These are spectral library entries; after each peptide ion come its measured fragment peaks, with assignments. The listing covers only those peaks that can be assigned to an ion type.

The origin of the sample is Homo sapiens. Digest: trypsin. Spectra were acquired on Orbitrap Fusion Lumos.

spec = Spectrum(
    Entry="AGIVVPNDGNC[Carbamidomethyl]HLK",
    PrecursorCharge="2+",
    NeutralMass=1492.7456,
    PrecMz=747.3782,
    moz=[147.112,197.128,214.154,242.149,270.180,296.196,313.223,341.218,527.740,728.349,843.380,957.421,1036.459,1037.450,1054.472,1153.542],
    rel=[5,8,7,47,6,10,29,43,13,15,6,5,5,11,100,15],
    ann=["y1+","int(VP)","a3+","b3+","int(GIV)","int(VVP)","a4+","b4+","y9++","y6+","y7+","y8+","y9-H2O+","y9-NH3+","y9+","y10+"]
)
How sure: 99%

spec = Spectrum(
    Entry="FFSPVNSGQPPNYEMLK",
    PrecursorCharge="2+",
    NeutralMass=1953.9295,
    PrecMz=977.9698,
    moz=[169.133,185.091,197.127,260.197,266.150,267.148,284.160,295.144,311.171,382.176,387.163,391.237,398.204,520.280,583.283,601.260,732.304,779.371,894.437,973.477,974.458,991.490,1102.526,1176.569,1263.598,1377.646,1476.717],
    rel=[10,3,5,5,4,11,4,9,9,4,3,5,6,4,10,11,6,3,7,6,3,100,5,8,10,12,4],
    ann=["int(PV-CO)","int(SP)","int(PV)","y2+","int(SPV-H2O)","a2+","int(SPV)","b2+","int(PVN)","b3+","int(NSGQ)","y3+","int(SPVN)","y4+","int(PVNSGQ)","int(PPNYE)","int(PPNYEM)","b7+","y7+","y8-H2O+","y8-NH3+","y8+","y9-NH3+","y10+","y11+","y12+","y13+"]
)
How sure: 99%

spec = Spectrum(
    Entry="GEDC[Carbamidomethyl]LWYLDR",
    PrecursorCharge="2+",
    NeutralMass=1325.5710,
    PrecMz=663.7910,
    moz=[133.042,136.075,159.076,159.091,175.118,187.070,246.127,274.122,276.065,290.144,302.096,403.230,566.292,752.372,865.453,1025.488,1140.514],
    rel=[7,15,14,15,29,14,11,7,12,6,12,19,55,100,32,20,19],
    ann=["immonium C(cam)","immonium Y","a2+","immonium W","y1+","b2+","int(C[Carbamidomethyl]L-CO)","int(C[Carbamidomethyl]L)","int(DC[Carbamidomethyl])","y2+","b3+","y3+","y4+","y5+","y6+","y7+","y8+"]
)
How sure: 99%

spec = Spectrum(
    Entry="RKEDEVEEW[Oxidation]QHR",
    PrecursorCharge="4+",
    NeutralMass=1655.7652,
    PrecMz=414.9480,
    moz=[157.108,175.118,265.140,285.202,294.168,312.177,423.210,440.237,441.697,500.234,529.275,642.308,658.318,771.345,900.393],
    rel=[17,84,36,18,16,100,68,83,41,22,48,24,65,26,32],
    ann=["y1-H2O+","y1+","b4++","b2+","y2-H2O+","y2+","y3-NH3+","y3+","y6-H2O++","y7++","b4+","y4+","b5+","y5+","y6+"]
)
How sure: 90%